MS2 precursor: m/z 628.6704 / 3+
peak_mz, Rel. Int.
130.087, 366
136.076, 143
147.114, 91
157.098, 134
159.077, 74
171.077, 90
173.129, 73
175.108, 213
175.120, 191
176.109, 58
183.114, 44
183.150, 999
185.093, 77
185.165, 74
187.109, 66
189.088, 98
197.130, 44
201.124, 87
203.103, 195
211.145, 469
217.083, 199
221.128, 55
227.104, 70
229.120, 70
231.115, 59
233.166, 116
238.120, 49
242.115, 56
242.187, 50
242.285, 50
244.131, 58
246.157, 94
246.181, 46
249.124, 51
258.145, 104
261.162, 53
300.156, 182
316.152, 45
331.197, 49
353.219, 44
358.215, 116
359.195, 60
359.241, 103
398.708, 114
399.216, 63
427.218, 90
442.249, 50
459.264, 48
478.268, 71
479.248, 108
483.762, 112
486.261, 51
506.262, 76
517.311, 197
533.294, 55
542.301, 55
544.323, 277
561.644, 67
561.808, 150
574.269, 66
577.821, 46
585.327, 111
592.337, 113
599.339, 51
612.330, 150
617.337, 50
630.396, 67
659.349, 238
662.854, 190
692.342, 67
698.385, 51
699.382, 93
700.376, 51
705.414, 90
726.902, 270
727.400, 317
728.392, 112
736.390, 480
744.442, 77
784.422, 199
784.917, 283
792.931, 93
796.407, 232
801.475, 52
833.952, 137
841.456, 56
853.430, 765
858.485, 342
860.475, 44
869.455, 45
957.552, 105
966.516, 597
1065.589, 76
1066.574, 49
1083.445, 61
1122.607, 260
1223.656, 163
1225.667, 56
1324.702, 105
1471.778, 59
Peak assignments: y(1) +R = 175.120, y(2) +A = 246.157, y(3) +I = 359.241, y(5) +NA = 544.323, y(6) +D = 659.349, y(7) +H = 796.407, y(7)(2+) = 398.708, y(8) +G = 853.430, y(8)(2+) = 427.218, y(9) +I = 966.516, y(9)(2+) = 483.762, y(10) +V = 1065.589, y(10)(2+) = 533.294, y(11) +G = 1122.607, y(11)(2+) = 561.808, y(12) +T = 1223.656, y(12)(2+) = 612.330, y(13) +T = 1324.702, y(13)(2+) = 662.854, y(14) +F = 1471.778, y(14)(2+) = 736.390, y(15)(2+) +I = 792.931, y(16)(2+) +P = 841.456, b(2) +TT = 203.103, b(3) +P = 300.156, b(12) = 1225.667, y(15)-NH3(2+) = 784.422, b(2)-H2O = 185.093, b(5)-H2O = 542.301, a(2) = 175.108, int GV = 157.098, int TG = 159.077, int PI-CO = 183.150, int PI = 211.145, int FT-CO = 221.128, int FT-H2O = 231.115, int IF-CO = 233.166, int FT = 249.124, int TGV = 258.145, int IF = 261.162, int PIF = 358.215, int TTGV = 359.195, int TPIF = 459.264, y(15)-NH3(2+) 13C = 784.917
Hits:
1) TTPIFTTGVIGHDNAIAR 99%
Modifications: none
Molecular formula: C83H134N24O26
Monoisotopic mass: 1882.9901 Da
Precursor error: -0.4 ppm
Share of listed intensity explained: 61%
Bonds covered: 15 of 17
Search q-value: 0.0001
Residues the ladder does not order: N14-A15
Looks chimeric with: ADLVNNLGTIAR (2+), giving y(5) = 517.311, y(6) = 630.396, y(7) = 744.442, y(8) = 858.485, y(9) = 957.552

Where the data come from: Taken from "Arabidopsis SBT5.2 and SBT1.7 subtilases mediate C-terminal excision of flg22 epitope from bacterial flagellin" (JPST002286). Conditions of this sample: organism: Arabidopsis thaliana; strain: Columbia; material: submerged culture medium; genotype: wild type; medium: B5 liquid medium with 1% sucrose; extract: Lys-C/trypsin digest. Proteins were digested with trypsin. MS/MS on Q Exactive, fragmentation by HCD.